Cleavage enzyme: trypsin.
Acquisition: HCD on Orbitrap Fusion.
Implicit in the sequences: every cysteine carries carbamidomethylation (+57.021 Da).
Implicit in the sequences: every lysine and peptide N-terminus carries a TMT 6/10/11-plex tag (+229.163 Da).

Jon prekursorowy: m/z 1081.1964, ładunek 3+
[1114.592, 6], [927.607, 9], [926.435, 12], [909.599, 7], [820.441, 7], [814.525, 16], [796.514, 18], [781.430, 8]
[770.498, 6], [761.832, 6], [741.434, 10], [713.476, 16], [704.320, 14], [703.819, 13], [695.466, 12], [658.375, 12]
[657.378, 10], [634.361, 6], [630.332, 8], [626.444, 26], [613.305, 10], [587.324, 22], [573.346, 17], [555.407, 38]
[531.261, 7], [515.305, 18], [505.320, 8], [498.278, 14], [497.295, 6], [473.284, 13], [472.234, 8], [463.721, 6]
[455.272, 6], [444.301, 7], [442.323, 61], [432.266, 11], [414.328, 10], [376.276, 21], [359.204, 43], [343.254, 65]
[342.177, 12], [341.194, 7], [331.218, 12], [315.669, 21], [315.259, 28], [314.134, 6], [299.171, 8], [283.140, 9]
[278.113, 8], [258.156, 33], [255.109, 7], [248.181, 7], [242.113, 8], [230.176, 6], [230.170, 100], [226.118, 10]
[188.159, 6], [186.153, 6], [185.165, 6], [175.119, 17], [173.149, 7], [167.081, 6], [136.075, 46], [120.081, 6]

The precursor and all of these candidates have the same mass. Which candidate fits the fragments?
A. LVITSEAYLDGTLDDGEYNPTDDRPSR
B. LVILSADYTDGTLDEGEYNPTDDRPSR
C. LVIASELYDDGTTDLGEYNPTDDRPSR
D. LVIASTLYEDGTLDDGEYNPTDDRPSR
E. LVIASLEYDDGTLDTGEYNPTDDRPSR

D (LVIASTLYEDGTLDDGEYNPTDDRPSR).

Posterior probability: 0.99
Assignments: 230.170: intact tag, 343.254: b1+, 442.323: b2+, 136.075: immonium Y, 359.204: y3+, 555.407: b3+, 258.156: y4++, 315.259: a1+, 626.444: b4+, 315.669: y5++, 796.514: b6-H2O+, 515.305: y4+, 175.119: y1+, 713.476: b5+, 814.525: b6+, 498.278: y4-NH3+, 704.320: y12++ iso1, 703.819: y12++, 695.466: b5-H2O+, 342.177: y3-NH3+, 926.435: y8-NH3+, 613.305: y5-NH3+, 414.328: a2+, 927.607: b7+, 472.234: y8++, 278.113: internal YN, 630.332: y5+, 341.194: y3-H2O+, 909.599: b7-H2O+, 497.295: y4-H2O+, 463.721: y8-NH3++, 314.134: internal PTD